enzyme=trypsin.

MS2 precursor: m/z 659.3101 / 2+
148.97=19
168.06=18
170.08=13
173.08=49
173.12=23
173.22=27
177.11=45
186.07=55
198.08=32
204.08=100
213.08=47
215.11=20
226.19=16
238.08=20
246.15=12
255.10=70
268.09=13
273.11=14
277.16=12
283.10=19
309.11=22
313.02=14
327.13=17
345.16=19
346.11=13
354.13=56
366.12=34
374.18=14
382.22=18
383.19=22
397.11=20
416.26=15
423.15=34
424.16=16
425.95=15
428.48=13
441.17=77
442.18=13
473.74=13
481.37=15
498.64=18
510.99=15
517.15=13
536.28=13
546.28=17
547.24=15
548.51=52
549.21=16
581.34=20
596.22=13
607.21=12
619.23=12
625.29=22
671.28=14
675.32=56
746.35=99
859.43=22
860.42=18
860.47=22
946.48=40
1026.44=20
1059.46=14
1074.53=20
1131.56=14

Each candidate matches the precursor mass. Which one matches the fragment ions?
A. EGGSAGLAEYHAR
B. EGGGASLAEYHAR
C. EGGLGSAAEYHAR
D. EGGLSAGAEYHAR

Answer: B
Ion types: b and y; matched: 7 for A, 9 for B, 6 for C and 6 for D.

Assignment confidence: 0.99
Fragment annotation:
246.15: y2+
546.28: y4+
675.32: y5+
746.35: y6+
859.43: y7+
946.48: y8+
473.74: y8++
1074.53: y10+
1131.56: y11+
441.17: b6-H2O+
625.29: b8-H2O+